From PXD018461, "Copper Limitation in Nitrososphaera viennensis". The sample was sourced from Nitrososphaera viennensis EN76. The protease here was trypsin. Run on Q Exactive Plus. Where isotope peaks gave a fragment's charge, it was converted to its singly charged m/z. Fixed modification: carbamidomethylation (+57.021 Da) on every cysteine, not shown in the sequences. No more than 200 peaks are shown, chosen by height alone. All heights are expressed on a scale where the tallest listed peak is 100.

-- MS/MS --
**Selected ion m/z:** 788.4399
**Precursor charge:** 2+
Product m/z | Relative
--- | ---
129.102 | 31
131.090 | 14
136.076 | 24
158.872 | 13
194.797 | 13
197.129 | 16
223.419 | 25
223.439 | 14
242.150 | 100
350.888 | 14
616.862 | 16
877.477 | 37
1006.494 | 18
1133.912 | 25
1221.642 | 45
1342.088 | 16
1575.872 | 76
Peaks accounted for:
129.102 y1-18
136.076 Imm-Y
242.150 b3
877.477 y8
1221.642 y11
1575.872 p
ID: AAVLSKEPLGNVSYK (0.60)
Neutral mass: 1574.865 Da